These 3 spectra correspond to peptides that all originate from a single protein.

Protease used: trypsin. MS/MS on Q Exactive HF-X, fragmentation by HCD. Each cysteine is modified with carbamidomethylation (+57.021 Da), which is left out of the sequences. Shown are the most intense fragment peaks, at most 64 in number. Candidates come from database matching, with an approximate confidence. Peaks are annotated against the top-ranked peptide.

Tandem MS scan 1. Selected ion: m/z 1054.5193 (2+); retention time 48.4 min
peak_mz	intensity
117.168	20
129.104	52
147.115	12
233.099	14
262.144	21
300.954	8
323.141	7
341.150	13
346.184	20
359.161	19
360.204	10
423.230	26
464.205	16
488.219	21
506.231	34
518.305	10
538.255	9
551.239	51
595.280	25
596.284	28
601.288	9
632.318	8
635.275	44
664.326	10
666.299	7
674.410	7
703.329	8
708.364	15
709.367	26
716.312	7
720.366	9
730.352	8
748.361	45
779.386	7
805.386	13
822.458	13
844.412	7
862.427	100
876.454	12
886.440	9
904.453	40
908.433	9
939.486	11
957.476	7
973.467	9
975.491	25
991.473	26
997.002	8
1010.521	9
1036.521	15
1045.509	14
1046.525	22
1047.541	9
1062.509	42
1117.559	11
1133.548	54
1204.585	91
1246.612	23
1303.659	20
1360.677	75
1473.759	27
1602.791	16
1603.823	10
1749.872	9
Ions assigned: y8 = 862.427 | y12 = 1204.585 | y14 = 1360.677 | y11 = 1133.548 | y1-H2O = 129.104 | y5 = 551.239 | b6 = 748.361 | b5 = 635.275 | y10 = 1062.509 | b8 = 904.453 | b4 = 506.231 | y15 = 1473.759 | y9 = 991.473 | b9 = 975.491 | b12 = 1246.612 | b10 = 1046.525 | y2 = 262.144 | b4-H2O = 488.219 | y13 = 1303.659 | b3 = 359.161 | y16 = 1602.791 | y4 = 464.205 | precursor-H2O(2+) = 1045.509 | b7 = 805.386 | b3-H2O = 341.150 | a8 = 876.454 | y1 = 147.115 | y18(2+) = 939.486 | b11 = 1117.559 | y6 = 664.326 | int(KFEL) = 518.305 | b8-H2O = 886.440 | int(PTISSD) = 601.288 | y9-H2O = 973.467 | a6 = 720.366 | y17 = 1749.872 | b6-H2O = 730.352 | y19(2+) = 997.002 | y8-H2O = 844.412 | b9-H2O = 957.476
Likeliest peptide: DDKFELGVAAAEPTISSDDK, near certain, 99%

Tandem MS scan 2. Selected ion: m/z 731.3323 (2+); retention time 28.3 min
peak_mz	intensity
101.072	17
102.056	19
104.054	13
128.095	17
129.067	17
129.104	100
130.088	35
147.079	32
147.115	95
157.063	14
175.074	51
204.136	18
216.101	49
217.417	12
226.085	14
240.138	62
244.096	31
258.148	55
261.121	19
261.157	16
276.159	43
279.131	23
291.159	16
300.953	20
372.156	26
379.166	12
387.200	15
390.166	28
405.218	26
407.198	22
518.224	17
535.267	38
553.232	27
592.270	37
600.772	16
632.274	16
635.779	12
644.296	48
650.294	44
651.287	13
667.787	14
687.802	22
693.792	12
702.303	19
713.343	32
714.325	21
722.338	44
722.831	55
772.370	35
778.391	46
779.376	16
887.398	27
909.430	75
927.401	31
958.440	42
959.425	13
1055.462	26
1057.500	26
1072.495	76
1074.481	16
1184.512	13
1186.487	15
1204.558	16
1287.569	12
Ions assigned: y1-H2O = 129.104 | y1 = 147.115 | y8 = 1072.495 | y7 = 909.430 | precursor-NH3(2+) = 722.831 | y2-H2O = 258.148 | b2 = 175.074 | int(SQ) = 216.101 | y10(2+) = 644.296 | y6 = 778.391 | y5 = 650.294 | precursor-H2O(2+) = 722.338 | y2 = 276.159 | y4 = 535.267 | y9-NH3(2+) = 592.270 | y1-NH3 = 130.088 | a2 = 147.079 | b8 = 927.401 | b3-H2O = 244.096 | b4 = 390.166 | b5 = 553.232 | b4-H2O = 372.156 | b9 = 1055.462 | y3 = 407.198 | y11(2+) = 687.802 | imm. E = 102.056 | imm. Q = 101.072 | y4-NH3 = 518.224 | y9(2+) = 600.772 | y5-H2O = 632.274 | b10 = 1186.487 | b2-H2O = 157.063 | imm. M = 104.054 | int(SQY) = 379.166 | y10-NH3(2+) = 635.779 | y10 = 1287.569
Likeliest peptide: SSSQYMKDQMEK, near certain, 99%

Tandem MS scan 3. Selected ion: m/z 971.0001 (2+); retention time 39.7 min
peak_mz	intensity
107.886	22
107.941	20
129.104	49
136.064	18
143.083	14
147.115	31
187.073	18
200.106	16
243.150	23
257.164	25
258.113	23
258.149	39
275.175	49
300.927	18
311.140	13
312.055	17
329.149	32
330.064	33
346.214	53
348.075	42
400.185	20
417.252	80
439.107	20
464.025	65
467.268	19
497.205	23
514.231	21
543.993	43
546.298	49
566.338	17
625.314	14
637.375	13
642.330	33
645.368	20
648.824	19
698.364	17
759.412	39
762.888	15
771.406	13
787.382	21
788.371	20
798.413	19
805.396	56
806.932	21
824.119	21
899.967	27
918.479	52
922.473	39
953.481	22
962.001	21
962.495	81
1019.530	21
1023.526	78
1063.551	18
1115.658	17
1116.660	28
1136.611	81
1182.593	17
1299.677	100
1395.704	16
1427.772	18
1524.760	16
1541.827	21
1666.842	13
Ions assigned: y11 = 1299.677 | y10 = 1136.611 | precursor-NH3(2+) = 962.495 | y4 = 417.252 | y9 = 1023.526 | b8 = 805.396 | y3 = 346.214 | b9 = 918.479 | y5 = 546.298 | y1-H2O = 129.104 | y2 = 275.175 | y2-NH3 = 258.149 | y7 = 759.412 | y8 = 922.473 | b7 = 642.330 | b4 = 329.149 | y1 = 147.115 | y16(2+) = 899.967 | y2-H2O = 257.164 | int(AGE) = 258.113 | b6-NH3 = 497.205 | int(NK) = 243.150 | b6 = 514.231 | y14(2+) = 806.932 | precursor-H2O(2+) = 962.001 | b10 = 1019.530 | y13 = 1541.827 | b8-H2O = 787.382 | b5 = 400.185 | b8-NH3 = 788.371 | y6 = 645.368 | b12(2+) = 648.824 | y14-NH3(2+) = 798.413 | y12 = 1427.772 | int(GE) = 187.073 | b13(2+) = 698.364 | b11 = 1182.593 | b3 = 200.106 | b13 = 1395.704 | b14 = 1524.760 | b14(2+) = 762.888 | b2 = 143.083 | b4-H2O = 311.140 | y13(2+) = 771.406 | b16 = 1666.842
Likeliest peptide: AAGEANKYLTYNVEAAQK, near certain, 99%

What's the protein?
Peptide ABC transporter substrate-binding protein (oppA, A0A1D2KMJ9, Brochothrix thermosphacta).

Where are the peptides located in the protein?
DDKFELGVAAAEPTISSDDK (79-98), AAGEANKYLTYNVEAAQK (364-381), SSSQYMKDQMEK (408-419).

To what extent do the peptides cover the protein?
They account for 50 of the protein's 554 residues (9%).